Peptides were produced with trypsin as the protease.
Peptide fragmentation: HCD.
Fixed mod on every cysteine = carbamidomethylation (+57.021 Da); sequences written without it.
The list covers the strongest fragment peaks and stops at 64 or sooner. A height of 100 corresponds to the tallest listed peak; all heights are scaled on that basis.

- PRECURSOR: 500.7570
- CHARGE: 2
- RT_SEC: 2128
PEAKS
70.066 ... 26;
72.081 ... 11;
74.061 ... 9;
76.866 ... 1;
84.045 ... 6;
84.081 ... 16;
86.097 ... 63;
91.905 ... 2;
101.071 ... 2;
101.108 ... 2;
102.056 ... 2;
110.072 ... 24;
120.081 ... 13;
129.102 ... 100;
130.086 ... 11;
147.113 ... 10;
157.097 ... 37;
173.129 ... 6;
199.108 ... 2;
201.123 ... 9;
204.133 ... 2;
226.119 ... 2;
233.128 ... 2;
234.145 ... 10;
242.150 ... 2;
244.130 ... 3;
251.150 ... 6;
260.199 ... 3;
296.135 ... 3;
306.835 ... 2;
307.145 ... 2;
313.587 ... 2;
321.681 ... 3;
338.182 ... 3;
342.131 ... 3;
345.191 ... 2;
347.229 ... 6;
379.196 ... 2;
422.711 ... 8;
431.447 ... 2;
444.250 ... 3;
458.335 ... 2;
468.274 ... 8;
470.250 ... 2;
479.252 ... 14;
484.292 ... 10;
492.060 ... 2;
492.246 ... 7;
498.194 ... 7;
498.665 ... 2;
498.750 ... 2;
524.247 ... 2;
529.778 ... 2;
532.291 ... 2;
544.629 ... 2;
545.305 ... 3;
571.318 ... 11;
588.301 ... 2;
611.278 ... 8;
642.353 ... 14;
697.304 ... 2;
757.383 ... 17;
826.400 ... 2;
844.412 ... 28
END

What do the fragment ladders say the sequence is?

Taking the precursor at m/z 500.7570 with its charge of 2+, we get a neutral mass of 999.499 Da.

Reading the y ions from the C-terminus, with water plus a proton (19.018) as the start:
y1 147.113: +128.095 = K
y2 234.145: +87.032 = S
y3 347.229: +113.084 = L/I
y4 484.292: +137.063 = H
y5 571.318: +87.026 = S
y6 642.353: +71.035 = A
y7 757.383: +115.030 = D
y8 844.412: +87.029 = S
Spacing between the final y ion and MH+: 156.09 = a gap (could be R, or G + V, in either order)

b fragments, read from the N-terminus, starting with one proton (1.007):
b 157.097: +156.090 = a gap (could be R, or G + V, in either order)
b 244.130: +87.033 = S

Result: [gap 156.090]SDASHLSK, incomplete where a mass is shown. Any L could be I.

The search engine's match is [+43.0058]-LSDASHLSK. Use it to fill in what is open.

- [+43.0058]-L: calculated 156.090, observed 156.090
Whole peptide: calculated 999.499 Da, measured 999.499.

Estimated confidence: confident, 99%
Matched peaks:
147.11 → y1 +K
234.15 → y2 +S
347.23 → y3 +L
484.29 → y4 +H
571.32 → y5 +S
642.35 → y6 +A
321.68 → y6^2
757.38 → y7 +D
379.20 → y7^2
844.41 → y8 +S
422.71 → y8^2
157.10 → b1 +[+43.0058]-L
244.13 → b2 +S
130.09 → y1-NH3
826.40 → y8-H2O
226.12 → b2-H2O
129.10 → a1
492.25 → prec-NH3^2
173.13 → int(LS-CO)
201.12 → int(LS)
251.15 → int(HL)
296.14 → int(ASH)
338.18 → int(SHL)
84.08 → immonium K-NH3
86.10 → immonium L/I
101.11 → immonium K
110.07 → immonium H